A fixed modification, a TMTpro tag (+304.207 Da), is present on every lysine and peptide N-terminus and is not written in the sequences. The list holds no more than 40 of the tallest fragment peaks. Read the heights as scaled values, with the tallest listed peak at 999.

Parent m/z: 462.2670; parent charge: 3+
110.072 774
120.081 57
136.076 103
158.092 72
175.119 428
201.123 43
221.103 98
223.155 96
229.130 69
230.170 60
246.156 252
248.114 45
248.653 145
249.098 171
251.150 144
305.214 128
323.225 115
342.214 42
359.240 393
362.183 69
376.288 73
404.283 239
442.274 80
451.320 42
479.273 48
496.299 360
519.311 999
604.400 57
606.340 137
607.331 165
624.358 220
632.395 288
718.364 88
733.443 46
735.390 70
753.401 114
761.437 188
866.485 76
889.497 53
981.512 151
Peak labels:
| m/z | ion |
|---|---|
| 110.072 | immonium H |
| 158.092 | y1-NH3+ |
| 175.119 | y1+ |
| 223.155 | internal-HL-CO |
| 229.130 | y2-NH3+ |
| 246.156 | y2+ |
| 248.653 | y4++ |
| 251.150 | internal-HL |
| 305.214 | whole tag |
| 342.214 | y3-NH3+ |
| 359.240 | y3+ |
| 376.288 | a1+ |
| 404.283 | b1+ |
| 479.273 | y4-NH3+ |
| 496.299 | y4+ |
| 519.311 | b2+ |
| 604.400 | a3+ |
| 607.331 | y5-NH3+ |
| 624.358 | y5+ |
| 632.395 | b3+ |
| 733.443 | a4+ |
| 735.390 | y6-H2O+ |
| 753.401 | y6+ |
| 761.437 | b4+ |
| 866.485 | y7+ |
| 889.497 | b5+ |
| 981.512 | y8+ |
What it could be:
#1 VDLEQHLAR, confident
Chemical formula: C54[13C]7H102N16[15N]2O18
Theoretical neutral mass: 1383.7795 Da
Precursor mass error: -0.2 ppm
Bond coverage: 8 of 8
Protein: Protein tweety homolog 2 (TTYH2, Q9BSA4)
Organism: Homo sapiens
Stretches of unproven order: none

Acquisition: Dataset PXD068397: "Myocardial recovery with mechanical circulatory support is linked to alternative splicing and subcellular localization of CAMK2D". Sample from Homo sapiens. Proteolysis: trypsin. MS/MS acquired on Q Exactive HF-X. The peak lists were processed by MaxQuant, which moves fragments of known charge to their 1+ m/z.